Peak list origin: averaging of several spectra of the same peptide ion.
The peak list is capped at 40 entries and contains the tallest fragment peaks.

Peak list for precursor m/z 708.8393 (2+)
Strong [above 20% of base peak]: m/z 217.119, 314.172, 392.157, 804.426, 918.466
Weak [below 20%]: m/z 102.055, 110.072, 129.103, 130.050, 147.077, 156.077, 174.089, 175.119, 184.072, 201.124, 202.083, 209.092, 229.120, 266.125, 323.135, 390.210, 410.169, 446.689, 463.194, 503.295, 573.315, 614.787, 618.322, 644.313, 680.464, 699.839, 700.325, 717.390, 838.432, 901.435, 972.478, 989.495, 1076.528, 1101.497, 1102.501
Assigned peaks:
m/z 102.055: a1+
m/z 174.089: NS-CO internal
m/z 175.119: y1+
m/z 184.072: NS-H2O internal
m/z 201.124: IS internal
m/z 202.083: NS internal
m/z 209.092: b2-H2O+
m/z 229.120: DI internal
m/z 323.135: b3-H2O+
m/z 390.210: y3+
m/z 410.169: b4-H2O+
m/z 503.295: y4+
m/z 618.322: y5+
m/z 644.313: y12++
m/z 699.839: precursor-H2O++
m/z 700.325: precursor-NH3++
m/z 717.390: y6+
m/z 804.426: y7+
m/z 901.435: y8-NH3+
m/z 918.466: y8+
m/z 972.478: y9-NH3+
m/z 989.495: y9+
m/z 1076.528: y10+
Top hit: EPNSANSVDISQR
Assignment confidence: 0.99
Not ruled out: nothing close
Modifications: none
Formula: C56H93N19O24
Matched intensity: 47%

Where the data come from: Taxon: Escherichia coli. Fragmentation used: HCD.